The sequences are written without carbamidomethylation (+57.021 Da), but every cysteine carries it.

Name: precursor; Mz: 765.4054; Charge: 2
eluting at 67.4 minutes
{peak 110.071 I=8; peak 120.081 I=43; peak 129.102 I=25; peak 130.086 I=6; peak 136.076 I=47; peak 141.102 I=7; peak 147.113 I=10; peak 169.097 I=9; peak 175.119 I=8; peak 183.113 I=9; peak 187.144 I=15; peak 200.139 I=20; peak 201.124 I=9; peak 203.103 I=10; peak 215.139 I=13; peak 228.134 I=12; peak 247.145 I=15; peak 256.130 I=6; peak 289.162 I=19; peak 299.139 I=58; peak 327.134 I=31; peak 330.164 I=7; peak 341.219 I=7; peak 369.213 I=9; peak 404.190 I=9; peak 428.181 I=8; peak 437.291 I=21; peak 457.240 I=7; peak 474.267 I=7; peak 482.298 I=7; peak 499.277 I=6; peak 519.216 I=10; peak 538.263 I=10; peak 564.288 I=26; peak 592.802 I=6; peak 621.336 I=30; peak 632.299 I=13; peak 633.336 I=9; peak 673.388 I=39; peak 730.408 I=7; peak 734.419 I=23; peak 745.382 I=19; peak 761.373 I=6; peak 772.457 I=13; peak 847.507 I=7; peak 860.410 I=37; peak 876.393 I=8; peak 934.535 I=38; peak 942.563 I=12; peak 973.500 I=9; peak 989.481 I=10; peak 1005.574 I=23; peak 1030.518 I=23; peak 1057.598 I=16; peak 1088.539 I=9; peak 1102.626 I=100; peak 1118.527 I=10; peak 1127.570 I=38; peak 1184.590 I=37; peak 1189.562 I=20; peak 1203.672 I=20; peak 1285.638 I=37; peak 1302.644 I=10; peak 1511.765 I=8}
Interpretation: YYTPASLIFQQAK - 99%
Modifications: none
Formula: C73H108N16O20
Calculated monoisotopic mass: 1528.7926 Da
Error: +2.4 ppm
Backbone bonds with an ion: 10 of 12
Precursor neutral mass: 1528.796 Da
Peptide ends: one end was not made by the enzyme
Fragment ions: 147.113 = y1+; 474.267 = y4+; 621.336 = y5+; 734.419 = y6+; 847.507 = y7+; 934.535 = y8+; 1005.574 = y9+; 1102.626 = y10+; 1203.672 = y11+; 327.134 = b2+; 428.181 = b3+; 1184.590 = b10+; 129.102 = y1-H2O+; 130.086 = y1-NH3+; 200.139 = y2-H2O+; 201.124 = y2-NH3+; 457.240 = y4-NH3+; 299.139 = a2+; 141.102 = internal PA-CO; 169.097 = internal PA; 256.130 = internal PAS; 369.213 = internal PASL; 404.190 = internal FQQ; 482.298 = internal PASLI; 120.081 = immonium F; 136.076 = immonium Y

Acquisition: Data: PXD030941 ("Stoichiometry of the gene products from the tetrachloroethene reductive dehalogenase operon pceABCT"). Digested with trypsin. Measurements were performed with Orbitrap Exploris 480 as the instrument.